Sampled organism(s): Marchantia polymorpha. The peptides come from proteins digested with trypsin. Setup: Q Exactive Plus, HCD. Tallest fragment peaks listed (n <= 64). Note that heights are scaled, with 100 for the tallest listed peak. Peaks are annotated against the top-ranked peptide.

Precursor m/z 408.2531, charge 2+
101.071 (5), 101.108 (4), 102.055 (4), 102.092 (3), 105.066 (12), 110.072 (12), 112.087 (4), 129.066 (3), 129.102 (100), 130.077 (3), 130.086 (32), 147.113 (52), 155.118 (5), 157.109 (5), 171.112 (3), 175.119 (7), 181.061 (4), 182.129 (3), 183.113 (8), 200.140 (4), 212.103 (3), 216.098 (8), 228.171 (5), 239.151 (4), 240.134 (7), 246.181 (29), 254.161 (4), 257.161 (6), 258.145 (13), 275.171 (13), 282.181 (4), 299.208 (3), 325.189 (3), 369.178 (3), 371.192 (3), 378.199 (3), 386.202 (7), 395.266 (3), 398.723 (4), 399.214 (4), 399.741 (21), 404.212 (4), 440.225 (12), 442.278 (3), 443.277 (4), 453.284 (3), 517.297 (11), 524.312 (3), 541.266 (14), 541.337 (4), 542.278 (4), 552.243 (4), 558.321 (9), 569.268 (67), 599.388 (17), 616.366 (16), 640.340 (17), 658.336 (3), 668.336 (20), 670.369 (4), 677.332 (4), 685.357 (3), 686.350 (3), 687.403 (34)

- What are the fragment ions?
  147.113: y1 +K, 275.171: y2 +Q, 404.212: y3 +E, 517.297: y4 +L, 616.366: y5 +V, 687.403: y6 +A, 200.140: b2 +KA, 299.208: b3 +V, 541.337: b5 +LE, 129.102: y1-H2O, 130.086: y1-NH3, 257.161: y2-H2O, 258.145: y2-NH3, 386.202: y3-H2O, 182.129: b2-H2O, 183.113: b2-NH3, 282.181: b3-NH3, 395.266: b4-NH3, 524.312: b5-NH3, 101.108: a1, 399.741: precursor-NH3^2+, 371.192: internal-LEQ, 101.071: Imm-Q, 102.055: Imm-E

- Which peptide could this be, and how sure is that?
  KAVLEQK
Probability: 99%
Further peaks fit a co-eluting peptide: RPGEEVK [z=2] - 246.181: y2, 254.161: b2, 440.225: b4, 569.268: b5, 658.336: y6, 668.336: b6